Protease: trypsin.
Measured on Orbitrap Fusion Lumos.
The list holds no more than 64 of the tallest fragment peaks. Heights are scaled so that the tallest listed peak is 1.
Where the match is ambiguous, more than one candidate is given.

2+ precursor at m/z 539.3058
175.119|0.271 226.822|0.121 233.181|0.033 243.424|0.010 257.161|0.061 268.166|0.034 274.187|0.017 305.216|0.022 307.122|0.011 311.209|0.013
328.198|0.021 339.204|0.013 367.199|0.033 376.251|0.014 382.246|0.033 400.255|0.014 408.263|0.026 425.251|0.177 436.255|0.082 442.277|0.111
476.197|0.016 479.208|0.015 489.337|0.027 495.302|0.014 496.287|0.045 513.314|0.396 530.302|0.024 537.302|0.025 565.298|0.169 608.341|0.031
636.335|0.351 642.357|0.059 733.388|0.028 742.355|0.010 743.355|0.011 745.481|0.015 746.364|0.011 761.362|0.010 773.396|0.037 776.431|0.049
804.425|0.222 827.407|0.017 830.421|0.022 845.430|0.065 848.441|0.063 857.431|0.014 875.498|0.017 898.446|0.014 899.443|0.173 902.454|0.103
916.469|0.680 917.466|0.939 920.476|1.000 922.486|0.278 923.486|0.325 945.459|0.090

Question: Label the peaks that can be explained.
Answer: 175.12 (y(1)); 274.19 (y(2)); 442.28 (y(4)); 513.31 (y(5)); 257.16 (y(5)++); 642.36 (y(6)); 436.26 (b(1)); 565.30 (b(2)); 636.34 (b(3)); 733.39 (b(4)); 804.43 (b(5)); 328.20 (y(3)-NH3); 425.25 (y(4)-NH3); 496.29 (y(5)-NH3); 408.26 (a(1)); 537.30 (a(2)); 608.34 (a(3)); 776.43 (a(5)); 530.30 (parent-H2O++); 268.17 (internal PAV); 339.20 (internal APAV); 305.22 (whole tag)

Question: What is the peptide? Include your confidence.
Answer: {"(+304.21)-MEAPAVR": "99%"}

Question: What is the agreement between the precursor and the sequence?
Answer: The m/z calculates to 539.3059, so the error is -0.2 ppm.